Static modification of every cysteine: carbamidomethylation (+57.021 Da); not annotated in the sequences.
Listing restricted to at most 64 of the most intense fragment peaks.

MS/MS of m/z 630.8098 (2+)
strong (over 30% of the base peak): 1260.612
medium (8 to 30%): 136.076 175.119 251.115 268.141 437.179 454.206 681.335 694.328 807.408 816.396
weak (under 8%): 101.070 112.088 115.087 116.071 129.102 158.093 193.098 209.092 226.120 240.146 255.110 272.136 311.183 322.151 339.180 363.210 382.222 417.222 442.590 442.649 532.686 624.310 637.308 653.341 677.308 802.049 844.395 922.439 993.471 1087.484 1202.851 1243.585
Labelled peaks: 175.119 = y1, 417.222 = y3, 637.308 = y5, 694.328 = y6, 807.408 = y7, 922.439 = y8, 993.471 = y9, 268.141 = b2, 339.180 = b3, 454.206 = b4, 624.310 = b6, 681.335 = b7, 844.395 = b8, 158.093 = y1-NH3, 272.136 = y2-NH3, 677.308 = y6-NH3, 251.115 = b2-NH3, 322.151 = b3-NH3, 437.179 = b4-NH3, 240.146 = a2, 311.183 = a3, 653.341 = a7, 816.396 = a8, 1260.612 = precursor, 101.070 = immonium Q, 112.088 = immonium R-NH3, 136.076 = immonium Y
Assignment: (pyro)-QRADLGGYQNR
How sure: 99%
PTMs: cyclisation to pyroglutamate on the N-terminus; Theoretical neutral mass: 1259.6007 Da; Mass error: +3.4 ppm; Intensity explained: 89%; Measured neutral mass: 1259.605 Da

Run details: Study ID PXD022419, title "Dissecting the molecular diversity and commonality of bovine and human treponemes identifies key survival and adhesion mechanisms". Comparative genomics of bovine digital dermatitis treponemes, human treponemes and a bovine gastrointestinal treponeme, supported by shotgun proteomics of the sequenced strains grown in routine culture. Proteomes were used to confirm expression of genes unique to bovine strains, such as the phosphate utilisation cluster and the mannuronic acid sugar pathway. Conditions of this sample: material: cell pellet. Protease: trypsin. The measurements were made on Q Exactive.